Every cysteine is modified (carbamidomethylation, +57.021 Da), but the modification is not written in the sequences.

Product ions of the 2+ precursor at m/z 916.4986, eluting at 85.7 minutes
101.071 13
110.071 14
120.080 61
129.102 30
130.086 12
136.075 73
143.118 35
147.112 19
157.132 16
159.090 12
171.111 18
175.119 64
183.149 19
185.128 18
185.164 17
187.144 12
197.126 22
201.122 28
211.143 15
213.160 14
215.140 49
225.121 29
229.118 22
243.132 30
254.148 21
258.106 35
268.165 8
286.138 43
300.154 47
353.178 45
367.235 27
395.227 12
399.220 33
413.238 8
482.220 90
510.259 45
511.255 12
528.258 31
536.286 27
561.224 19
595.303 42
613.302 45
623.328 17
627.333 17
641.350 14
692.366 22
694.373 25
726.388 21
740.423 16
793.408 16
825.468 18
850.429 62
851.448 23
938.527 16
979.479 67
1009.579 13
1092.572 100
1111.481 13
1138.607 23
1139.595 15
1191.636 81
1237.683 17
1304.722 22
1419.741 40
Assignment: ELGIDIVIEGTGVFVDR
Estimated probability: 50%
Runners-up: ELGIDLVIEGTGVFVDR, probability 50%
Neutral mass: 1830.983 Da
Assignments (best match): immonium F 120.080, int LG-CO 143.118, int LG 171.111, y(1)+ 175.119, int IV-CO 185.164, int ID-CO 201.122, int IV 213.160, a(2)+ 215.140, b(2)-H2O+ 225.121, int ID 229.118, b(2)+ 243.132, int GID 286.138, b(3)+ 300.154, b(4)-H2O+ 395.227, int LGID 399.220, b(4)+ 413.238, b(5)-H2O+ 510.259, b(5)+ 528.258, y(4)+ 536.286, b(6)-H2O+ 623.328, b(6)+ 641.350, y(6)+ 692.366, b(7)+ 740.423, y(7)+ 793.408, y(8)+ 850.429, y(9)+ 979.479, y(10)+ 1092.572, y(11)+ 1191.636, y(12)+ 1304.722, y(13)+ 1419.741

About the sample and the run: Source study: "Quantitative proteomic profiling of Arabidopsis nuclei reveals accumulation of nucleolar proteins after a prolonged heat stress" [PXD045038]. Sample from Arabidopsis thaliana. Conditions of this sample: strain: Col-0; material: seedling nuclei; time: 15-day-old seedlings; medium: MS medium with 1% sucrose; extract: nuclear protein extract. The peptides result from digestion with trypsin. Mass spectrometer used: Q Exactive Plus.